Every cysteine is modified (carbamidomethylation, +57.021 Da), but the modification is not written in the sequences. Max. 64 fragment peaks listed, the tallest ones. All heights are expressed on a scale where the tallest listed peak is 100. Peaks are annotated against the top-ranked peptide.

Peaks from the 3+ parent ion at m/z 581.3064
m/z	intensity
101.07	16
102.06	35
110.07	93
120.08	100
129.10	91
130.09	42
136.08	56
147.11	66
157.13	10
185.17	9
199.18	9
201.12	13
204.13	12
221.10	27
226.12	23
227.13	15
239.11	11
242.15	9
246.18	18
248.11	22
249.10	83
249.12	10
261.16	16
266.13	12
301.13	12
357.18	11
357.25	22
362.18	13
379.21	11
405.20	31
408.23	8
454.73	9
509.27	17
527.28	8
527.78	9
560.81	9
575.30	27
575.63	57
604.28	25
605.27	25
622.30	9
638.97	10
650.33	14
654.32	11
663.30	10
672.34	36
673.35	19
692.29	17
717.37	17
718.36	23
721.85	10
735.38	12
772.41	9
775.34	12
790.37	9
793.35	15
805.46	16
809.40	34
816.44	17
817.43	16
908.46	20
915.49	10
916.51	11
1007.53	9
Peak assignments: y1 (147.11), y2 (261.16), y3 (408.23), y4 (509.27), y5 (672.34), y6 (809.40), y6++ (405.20), y7 (908.46), y7++ (454.73), y8 (1007.53), y9++ (560.81), b2 (266.13), b3 (379.21), b5 (622.30), b6 (735.38), y1-H2O (129.10), y1-NH3 (130.09), y5-H2O (654.32), y11-H2O++ (673.35), b2-H2O (248.11), b2-NH3 (249.10), b3-NH3 (362.18), b5-H2O (604.28), b5-NH3 (605.27), b6-H2O (717.37), b6-NH3 (718.36), b7-H2O (816.44), b9-NH3++ (527.28), a1 (101.07), p-H2O+++ (575.30), p-NH3+++ (575.63), internal-IQ (242.15), internal-TF (249.12), internal-HY (301.13), internal-IQD (357.18), imm H (110.07), imm F (120.08), imm Y (136.08), b9-NH3++ iso1 (527.78)
Top hit: QHIQDIVVHYTFNK
ID confidence: high
Formula: C80H120N22O22
Bond coverage: 11 of 13
Protein match: Dolichyl-diphosphooligosaccharide--protein glycosyltransferase subunit 1 (RPN1, P04843)
Taxon: Homo sapiens
Precursor neutral mass: 1740.897 Da
Residues the ladder does not order: Q1-H2, Q4-D5

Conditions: Source species: Homo sapiens. Sample details: method: Q Exactive, LC-MS/MS. The spectra were recorded with HCD fragmentation.